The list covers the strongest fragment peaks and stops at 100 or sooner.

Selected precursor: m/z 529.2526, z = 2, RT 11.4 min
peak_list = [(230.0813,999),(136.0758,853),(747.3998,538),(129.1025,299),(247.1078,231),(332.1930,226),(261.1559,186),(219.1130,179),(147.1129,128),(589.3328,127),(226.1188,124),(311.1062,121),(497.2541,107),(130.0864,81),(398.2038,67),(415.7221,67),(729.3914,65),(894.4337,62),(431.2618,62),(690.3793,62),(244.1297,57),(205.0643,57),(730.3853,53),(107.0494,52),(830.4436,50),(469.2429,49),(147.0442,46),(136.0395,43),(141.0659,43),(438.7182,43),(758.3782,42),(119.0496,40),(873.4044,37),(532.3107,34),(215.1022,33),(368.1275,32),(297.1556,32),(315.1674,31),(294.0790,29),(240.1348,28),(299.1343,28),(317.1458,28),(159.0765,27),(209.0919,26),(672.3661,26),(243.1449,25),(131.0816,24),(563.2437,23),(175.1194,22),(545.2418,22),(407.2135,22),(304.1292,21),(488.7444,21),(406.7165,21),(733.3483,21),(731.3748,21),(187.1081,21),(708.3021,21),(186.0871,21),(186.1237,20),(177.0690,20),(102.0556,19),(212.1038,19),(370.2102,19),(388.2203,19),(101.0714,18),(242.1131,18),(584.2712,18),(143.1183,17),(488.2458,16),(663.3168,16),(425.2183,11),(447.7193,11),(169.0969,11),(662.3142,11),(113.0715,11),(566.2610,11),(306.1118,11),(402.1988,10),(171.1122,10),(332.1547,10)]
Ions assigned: 129.1025 [y1-H2O]; 130.0864 [y1-NH3]; 131.0816 [internal-GT-CO]; 136.0758 [Imm-Y]; 141.0659 [internal-GT-H2O]; 143.1183 [internal-VA-CO]; 147.1129 [y1]; 159.0765 [internal-GT]; 171.1122 [internal-VA]; 177.0690 [internal-M(+15.99)G-CO]; 186.0871 [internal-AN]; 205.0643 [internal-M(+15.99)G]; 243.1449 [y2-H2O]; 244.1297 [y2-NH3]; 247.1078 [b2-CH4SO]; 261.1559 [y2]; 304.1292 [b3-CH4SO]; 306.1118 [internal-M(+15.99)GT]; 311.1062 [b2]; 315.1674 [y3-NH3]; 317.1458 [internal-GTGT]; 332.1930 [y3]; 368.1275 [b3]; 415.7221 [y9-CH4SO++]; 431.2618 [y4]; 438.7182 [y9-H2O++]; 447.7193 [y9++]; 497.2541 [p-CH4SO++]; 532.3107 [y5]; 563.2437 [b6-CH4SO]; 589.3328 [y6]; 662.3142 [b7-CH4SO]; 672.3661 [y7-H2O]; 690.3793 [y7]; 708.3021 [b7-H2O]; 729.3914 [y8-H2O]; 733.3483 [b8-CH4SO]; 747.3998 [y8]; 894.4337 [y9]
Sequences that fit:
* YM(+15.99)GTGTVANK (prob. 0.99)
Elemental formula: C44H72N12O16S
Explained intensity: 62%
Cleavages seen: 9 of 9
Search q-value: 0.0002
Protein match: Uncharacterized protein (D9Q98_005113, A0A9D4TNN9)
Protein positions: 101-110
Species: Chlorella vulgaris
Order taken from the database: none

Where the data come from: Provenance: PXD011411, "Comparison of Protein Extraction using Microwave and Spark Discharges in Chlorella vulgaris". The biological source of the sample is Chlorella vulgaris. Sample conditions: material: whole cells; treatment: spark discharge; extract: pellet; time: directly processed. Proteins were digested with trypsin. Instrument: Q Exactive, HCD.